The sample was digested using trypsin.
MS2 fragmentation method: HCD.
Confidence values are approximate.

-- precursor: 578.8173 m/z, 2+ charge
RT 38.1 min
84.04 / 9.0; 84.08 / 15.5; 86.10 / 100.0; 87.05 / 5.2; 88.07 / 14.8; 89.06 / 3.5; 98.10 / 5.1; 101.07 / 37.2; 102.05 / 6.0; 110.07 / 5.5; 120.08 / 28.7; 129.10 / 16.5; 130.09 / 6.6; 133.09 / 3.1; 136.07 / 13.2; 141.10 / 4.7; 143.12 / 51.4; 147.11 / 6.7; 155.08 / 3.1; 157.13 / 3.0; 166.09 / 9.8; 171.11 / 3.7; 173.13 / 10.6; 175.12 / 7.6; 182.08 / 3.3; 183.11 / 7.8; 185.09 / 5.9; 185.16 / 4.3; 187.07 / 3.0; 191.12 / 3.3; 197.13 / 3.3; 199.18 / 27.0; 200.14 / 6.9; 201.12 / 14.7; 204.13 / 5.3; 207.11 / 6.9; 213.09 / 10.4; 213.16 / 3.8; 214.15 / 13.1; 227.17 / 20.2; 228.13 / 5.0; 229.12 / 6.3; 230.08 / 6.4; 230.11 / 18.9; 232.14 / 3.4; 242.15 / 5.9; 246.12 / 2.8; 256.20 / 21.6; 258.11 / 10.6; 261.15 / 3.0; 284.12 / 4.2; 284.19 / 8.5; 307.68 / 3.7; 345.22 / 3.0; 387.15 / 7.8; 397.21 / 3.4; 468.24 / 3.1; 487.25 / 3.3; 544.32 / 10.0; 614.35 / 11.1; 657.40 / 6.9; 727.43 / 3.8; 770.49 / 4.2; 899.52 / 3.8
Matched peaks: imm. E-H2O (84.04), imm. L/I (86.10), a1 (101.07), imm. E (102.05), y1 (175.12), a2 (230.11), y2 (232.14), b2 (258.11), y3 (345.22), b3 (387.15), y5 (544.32), y6 (657.40), y7 (770.49), y8 (899.52)
Best candidate: [Carbamidomethyl]-AEELLAQLGR
Confidence in the match: 0.70